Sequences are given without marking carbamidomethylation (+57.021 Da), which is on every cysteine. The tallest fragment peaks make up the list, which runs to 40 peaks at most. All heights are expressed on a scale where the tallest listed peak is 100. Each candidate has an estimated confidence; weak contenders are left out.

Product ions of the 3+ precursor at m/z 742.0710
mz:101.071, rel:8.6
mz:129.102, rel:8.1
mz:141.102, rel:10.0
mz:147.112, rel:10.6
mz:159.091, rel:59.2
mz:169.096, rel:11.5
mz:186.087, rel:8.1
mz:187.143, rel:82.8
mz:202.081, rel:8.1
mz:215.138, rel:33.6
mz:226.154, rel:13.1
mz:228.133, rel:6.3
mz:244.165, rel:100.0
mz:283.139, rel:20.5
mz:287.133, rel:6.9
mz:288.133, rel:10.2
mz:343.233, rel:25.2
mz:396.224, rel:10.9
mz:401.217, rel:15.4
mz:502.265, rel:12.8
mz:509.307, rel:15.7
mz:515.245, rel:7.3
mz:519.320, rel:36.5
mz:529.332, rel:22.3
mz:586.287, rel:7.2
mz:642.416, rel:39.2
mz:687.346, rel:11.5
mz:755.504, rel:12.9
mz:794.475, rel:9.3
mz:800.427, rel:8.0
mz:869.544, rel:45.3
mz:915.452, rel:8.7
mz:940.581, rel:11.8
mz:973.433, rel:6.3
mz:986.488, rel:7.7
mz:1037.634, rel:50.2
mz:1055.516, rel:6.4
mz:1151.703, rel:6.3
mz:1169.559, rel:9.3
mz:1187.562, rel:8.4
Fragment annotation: 147.112 = y1; 244.165 = y2; 343.233 = y3; 529.332 = y5; 642.416 = y6; 755.504 = y7; 869.544 = y8; 940.581 = y9; 1037.634 = y10; 519.320 = y10^2; 215.138 = b2; 401.217 = b3; 502.265 = b4; 687.346 = b6; 800.427 = b7; 915.452 = b8; 986.488 = b9; 1187.562 = b11; 129.102 = y1-18; 226.154 = y2-18; 1055.516 = b10-18; 1169.559 = b11-18; 187.143 = a2; 141.102 = int. PA-28; 169.096 = int. PA; 186.087 = int. GQ; 202.081 = int. SN; 228.133 = int. NI; 283.139 = int. NPA; 287.133 = int. TGQ; 288.133 = int. WT; 396.224 = int. PANI; 509.307 = int. PANIL; 101.071 = Imm-Q; 159.091 = Imm-W
Best match: TLWTGQLDASNPANILSVVPK
Confidence: almost certain
Elemental formula: C100H162N26O31; Calculated monoisotopic mass: 2223.1899 Da; Mass error: +0.6 ppm; Backbone bonds with an ion: 16 of 20; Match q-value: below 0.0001

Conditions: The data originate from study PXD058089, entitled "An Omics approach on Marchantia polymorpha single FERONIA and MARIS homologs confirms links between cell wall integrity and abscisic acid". Species sampled: Marchantia polymorpha. Sample details: run type: fraction series; material: thallus with rhizoids; pooled conditions: Tak-1, Tak-2, Mpfer-1, Mpmri-1; extract: strong cation exchange fractionation; fraction: SCX fraction 8. The peptides come from proteins digested with trypsin. Tandem mass spectra were obtained on Q Exactive Plus by means of HCD fragmentation.